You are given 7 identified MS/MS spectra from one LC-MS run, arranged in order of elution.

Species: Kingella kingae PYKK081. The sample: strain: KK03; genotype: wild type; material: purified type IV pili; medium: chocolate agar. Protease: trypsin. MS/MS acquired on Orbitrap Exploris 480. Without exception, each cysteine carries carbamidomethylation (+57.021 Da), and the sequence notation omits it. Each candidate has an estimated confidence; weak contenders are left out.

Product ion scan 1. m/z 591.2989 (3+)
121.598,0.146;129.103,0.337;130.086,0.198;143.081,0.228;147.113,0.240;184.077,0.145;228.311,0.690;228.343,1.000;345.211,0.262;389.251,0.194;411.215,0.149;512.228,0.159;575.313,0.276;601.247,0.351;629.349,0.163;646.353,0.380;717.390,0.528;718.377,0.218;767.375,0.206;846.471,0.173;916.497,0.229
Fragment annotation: 147.113 is y1, 389.251 is y3, 575.313 is y5, 646.353 is y6, 717.390 is y7, 916.497 is y9, 143.081 is b2, 129.103 is y1-H2O, 130.086 is y1-NH3, 601.247 is PSESEA internal
Candidates, best first:
1) AAPSESEALAQAAADNKK (prob. 90%)
Modified residues: none
Theoretical neutral mass: 1770.8748 Da
Bonds covered: 7 of 17

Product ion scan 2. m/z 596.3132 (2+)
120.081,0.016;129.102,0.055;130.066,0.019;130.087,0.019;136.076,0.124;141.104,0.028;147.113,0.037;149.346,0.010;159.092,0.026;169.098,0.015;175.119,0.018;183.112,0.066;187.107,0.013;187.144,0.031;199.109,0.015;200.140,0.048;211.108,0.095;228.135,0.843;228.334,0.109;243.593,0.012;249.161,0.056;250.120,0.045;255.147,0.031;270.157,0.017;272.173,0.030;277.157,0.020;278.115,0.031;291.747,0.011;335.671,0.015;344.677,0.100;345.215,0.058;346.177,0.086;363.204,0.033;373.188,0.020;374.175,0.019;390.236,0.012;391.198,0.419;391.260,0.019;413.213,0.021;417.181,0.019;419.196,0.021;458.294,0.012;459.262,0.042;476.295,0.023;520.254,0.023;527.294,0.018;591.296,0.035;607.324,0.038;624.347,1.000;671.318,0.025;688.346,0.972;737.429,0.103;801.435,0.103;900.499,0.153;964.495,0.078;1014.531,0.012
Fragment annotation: 175.119 is y1, 272.173 is y2, 520.254 is y4, 591.296 is y5, 688.346 is y6, 344.677 is y6^2, 801.435 is y7, 964.495 is y8, 228.135 is b2, 391.198 is b3, 255.147 is y2-NH3, 527.294 is y5-CH4SO, 624.347 is y6-CH4SO, 671.318 is y6-NH3, 335.671 is y6-H2O^2, 737.429 is y7-CH4SO, 900.499 is y8-CH4SO, 1014.531 is y9-CH4SO, 211.108 is b2-NH3, 373.188 is b3-H2O, 374.175 is b3-NH3, 200.140 is a2, 363.204 is a3, 141.104 is PA-CO internal, 169.098 is PA internal, 249.161 is YL-CO internal, 250.120 is NY-CO internal, 277.157 is YL internal, 278.115 is NY internal, 417.181 is PATM(ox) internal, 136.076 is imm Y
Candidates, best first:
1) LNYLPATM(ox)PR (prob. 99%)
Modified residues: oxidation on M8
Theoretical neutral mass: 1190.6118 Da
Bonds covered: 7 of 9

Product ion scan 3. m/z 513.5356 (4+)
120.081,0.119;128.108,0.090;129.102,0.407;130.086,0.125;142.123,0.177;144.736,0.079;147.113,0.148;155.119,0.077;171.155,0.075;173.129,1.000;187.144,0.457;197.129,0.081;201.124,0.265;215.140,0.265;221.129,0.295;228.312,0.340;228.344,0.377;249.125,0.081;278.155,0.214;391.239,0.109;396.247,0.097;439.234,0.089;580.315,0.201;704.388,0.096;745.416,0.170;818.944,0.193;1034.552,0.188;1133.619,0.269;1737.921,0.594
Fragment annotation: 147.113 is y1, 278.155 is y2, 391.239 is y3, 1034.552 is y9, 1133.619 is y10, 745.416 is y13^2, 818.944 is y14^2, 1737.921 is y15, 215.140 is b2, 129.102 is y1-H2O, 130.086 is y1-NH3, 197.129 is b2-H2O, 187.144 is a2, 173.129 is TV-CO internal, 201.124 is TV internal, 221.129 is TF-CO internal, 249.125 is TF internal, 120.081 is imm F
Candidates, best first:
1) ITVTFNNKVEDGKTLIMK (prob. 99%)
Modified residues: none
Theoretical neutral mass: 2050.1133 Da
Bonds covered: 9 of 17

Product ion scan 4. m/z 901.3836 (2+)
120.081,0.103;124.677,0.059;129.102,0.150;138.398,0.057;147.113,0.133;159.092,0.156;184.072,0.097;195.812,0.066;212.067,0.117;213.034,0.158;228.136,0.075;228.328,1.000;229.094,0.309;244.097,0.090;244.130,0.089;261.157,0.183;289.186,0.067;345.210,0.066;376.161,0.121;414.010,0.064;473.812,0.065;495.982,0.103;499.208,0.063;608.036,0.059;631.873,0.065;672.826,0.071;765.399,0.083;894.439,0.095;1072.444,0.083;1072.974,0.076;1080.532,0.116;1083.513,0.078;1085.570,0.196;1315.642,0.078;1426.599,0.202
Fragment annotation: 147.113 is y1, 261.157 is y2, 765.399 is y6, 894.439 is y7, 1080.532 is y8, 1426.599 is y11, 229.094 is b2, 376.161 is b3, 129.102 is y1-H2O, 244.130 is y2-NH3, 212.067 is b2-NH3, 120.081 is imm F, 159.092 is imm W
Candidates, best first:
1) NNFGECWENNYLNK (prob. 99%)
Modified residues: only the fixed ones
Theoretical neutral mass: 1800.7526 Da
Bonds covered: 7 of 13

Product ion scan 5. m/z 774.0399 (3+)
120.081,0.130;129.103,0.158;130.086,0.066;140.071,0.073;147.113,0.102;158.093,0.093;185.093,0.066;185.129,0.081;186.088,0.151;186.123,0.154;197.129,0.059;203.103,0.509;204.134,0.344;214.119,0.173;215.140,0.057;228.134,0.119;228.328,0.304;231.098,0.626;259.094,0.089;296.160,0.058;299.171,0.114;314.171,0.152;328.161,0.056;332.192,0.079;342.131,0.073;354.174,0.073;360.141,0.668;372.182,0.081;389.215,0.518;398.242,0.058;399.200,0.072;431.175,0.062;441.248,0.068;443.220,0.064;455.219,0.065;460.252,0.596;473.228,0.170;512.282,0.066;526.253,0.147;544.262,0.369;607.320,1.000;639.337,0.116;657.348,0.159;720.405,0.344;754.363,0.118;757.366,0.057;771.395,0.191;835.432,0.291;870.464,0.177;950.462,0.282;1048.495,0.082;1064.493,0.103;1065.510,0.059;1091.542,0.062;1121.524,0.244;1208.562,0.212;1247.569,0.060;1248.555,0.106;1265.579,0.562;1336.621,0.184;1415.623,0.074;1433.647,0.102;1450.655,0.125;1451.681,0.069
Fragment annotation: 147.113 is y1, 204.134 is y2, 332.192 is y3, 389.215 is y4, 460.252 is y5, 607.320 is y6, 720.405 is y7, 835.432 is y8, 950.462 is y9, 1064.493 is y10, 1121.524 is y11, 1208.562 is y12, 1265.579 is y13, 1336.621 is y14, 1450.655 is y15, 231.098 is b2, 360.141 is b3, 473.228 is b4, 544.262 is b5, 657.348 is b6, 771.395 is b7, 870.464 is b8, 129.103 is y1-H2O, 130.086 is y1-NH3, 186.123 is y2-H2O, 443.220 is y5-NH3, 1247.569 is y13-H2O, 1248.555 is y13-NH3, 1433.647 is y15-NH3, 342.131 is b3-H2O, 455.219 is b4-H2O, 526.253 is b5-H2O, 639.337 is b6-H2O, 754.363 is b7-NH3, 203.103 is a2, 158.093 is NA-CO internal, 185.129 is IA internal, 186.088 is NA internal, 214.119 is NV internal, 228.134 is LN internal, 259.094 is EE internal, 296.160 is EIA-H2O internal, 299.171 is ALN internal, 314.171 is EIA internal, 328.161 is NVN internal, 398.242 is ALNV internal, 399.200 is NVNA internal, 441.248 is LNVN internal, 120.081 is imm F
Candidates, best first:
1) TEEIALNVNAGSGNDDIFAGQGK (prob. 99%)
Modified residues: none
Theoretical neutral mass: 2319.0979 Da
Bonds covered: 21 of 22

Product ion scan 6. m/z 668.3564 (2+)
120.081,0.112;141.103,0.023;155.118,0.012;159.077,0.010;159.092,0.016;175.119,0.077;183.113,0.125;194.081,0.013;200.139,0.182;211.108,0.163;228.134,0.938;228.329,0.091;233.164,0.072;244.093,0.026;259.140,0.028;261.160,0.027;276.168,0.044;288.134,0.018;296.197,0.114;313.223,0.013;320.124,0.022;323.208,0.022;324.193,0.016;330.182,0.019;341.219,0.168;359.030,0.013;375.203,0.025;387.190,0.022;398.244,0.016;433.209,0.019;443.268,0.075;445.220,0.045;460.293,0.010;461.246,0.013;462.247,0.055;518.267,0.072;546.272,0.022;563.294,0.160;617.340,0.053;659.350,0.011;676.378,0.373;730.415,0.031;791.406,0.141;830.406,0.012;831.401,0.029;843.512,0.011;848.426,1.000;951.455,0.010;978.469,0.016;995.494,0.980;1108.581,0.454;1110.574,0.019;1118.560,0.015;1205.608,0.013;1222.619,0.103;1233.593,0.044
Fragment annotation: 175.119 is y1, 276.168 is y2, 462.247 is y3, 563.294 is y4, 676.378 is y5, 791.406 is y6, 848.426 is y7, 995.494 is y8, 1108.581 is y9, 1222.619 is y10, 228.134 is b2, 341.219 is b3, 259.140 is y2-NH3, 445.220 is y3-NH3, 546.272 is y4-NH3, 330.182 is y5-NH3^2, 831.401 is y7-NH3, 978.469 is y8-NH3, 211.108 is b2-NH3, 323.208 is b3-H2O, 324.193 is b3-NH3, 200.139 is a2, 313.223 is a3, 659.350 is p-H2O^2, 233.164 is LF-CO internal, 261.160 is LF internal, 288.134 is TW internal, 320.124 is FGD internal, 375.203 is NLF internal, 387.190 is GDIT internal, 433.209 is LFGD internal, 120.081 is imm F, 159.092 is imm W
Candidates, best first:
1) LNLFGDITWTR (prob. 99%)
Modified residues: none
Theoretical neutral mass: 1334.6983 Da
Bonds covered: 10 of 10
Further peaks fit a co-eluting peptide: DAGLSASDIDDVILVGGQTR/3 at m/z 668.01, with 244.093 is b3, 461.246 is y4, 518.267 is y5, 617.340 is y6

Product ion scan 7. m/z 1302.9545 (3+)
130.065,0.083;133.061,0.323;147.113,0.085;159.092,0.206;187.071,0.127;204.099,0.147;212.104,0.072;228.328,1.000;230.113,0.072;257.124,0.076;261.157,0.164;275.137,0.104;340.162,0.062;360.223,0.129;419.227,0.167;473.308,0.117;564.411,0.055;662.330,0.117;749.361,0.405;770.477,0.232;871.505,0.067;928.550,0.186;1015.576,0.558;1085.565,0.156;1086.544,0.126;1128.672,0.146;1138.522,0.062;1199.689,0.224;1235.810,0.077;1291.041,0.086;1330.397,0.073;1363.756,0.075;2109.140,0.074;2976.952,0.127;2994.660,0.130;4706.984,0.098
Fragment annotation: 147.113 is y1, 261.157 is y3, 360.223 is y4, 473.308 is y5, 770.477 is y8, 928.550 is y10, 1015.576 is y11, 1128.672 is y12, 1199.689 is y13, 1138.522 is b11, 159.092 is imm W
Candidates, best first:
1) VQAAFDSFSNATQATQMESWTDQYAISGTPTVIVGGK (prob. 90%)
Modified residues: none
Theoretical neutral mass: 3905.8418 Da
Bonds covered: 10 of 36